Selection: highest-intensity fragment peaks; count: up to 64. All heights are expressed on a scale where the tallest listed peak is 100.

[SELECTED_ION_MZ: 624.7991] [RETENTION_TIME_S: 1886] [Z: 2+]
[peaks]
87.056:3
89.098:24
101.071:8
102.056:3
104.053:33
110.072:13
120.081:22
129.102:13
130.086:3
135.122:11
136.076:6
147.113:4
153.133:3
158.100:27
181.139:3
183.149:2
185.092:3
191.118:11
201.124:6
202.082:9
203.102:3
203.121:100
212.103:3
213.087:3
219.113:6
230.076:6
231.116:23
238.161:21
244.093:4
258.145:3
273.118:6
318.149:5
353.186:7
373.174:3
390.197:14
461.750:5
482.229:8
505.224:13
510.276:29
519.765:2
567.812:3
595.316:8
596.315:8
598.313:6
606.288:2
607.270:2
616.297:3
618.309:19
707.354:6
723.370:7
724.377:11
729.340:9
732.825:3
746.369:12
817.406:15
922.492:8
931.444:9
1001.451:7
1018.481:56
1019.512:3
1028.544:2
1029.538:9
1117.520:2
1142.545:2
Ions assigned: 147.113 = y1, 390.197 = y3, 505.224 = y4, 618.309 = y5, 746.369 = y6, 817.406 = y7, 931.444 = y8, 1018.481 = y9, 231.116 = b2, 318.149 = b3, 129.102 = y1-18, 130.086 = y1-17, 258.145 = y2-18, 373.174 = y3-17, 729.340 = y6-17, 1001.451 = y9-17, 203.121 = a2, 202.082 = SN internal, 230.076 = DN internal, 244.093 = NE internal, 273.118 = SNA internal, 87.056 = N immonium, 101.071 = Q immonium, 102.056 = E immonium, 104.053 = M immonium
Rank 1: MVSNAQLDNEK
Reliability: almost certain
Formula: C50H85N15O20S
Calculated mass: 1247.5816 Da
Bonds covered: 8 of 10
Residues the ladder does not order: M1-V2, N9-E10

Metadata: The sample was sourced from Homo sapiens. Conditions of this sample: strain: HCA2-hTert; material: primary fibroblasts; genotype: ATG7 knockout; treatment: heavy SILAC labeling (13C6 Arg, 13C6 Lys); time: 2 days of labeling; medium: SILAC MEM with 15% dialyzed FBS; setting: confluent quiescent culture. Frag. method: HCD.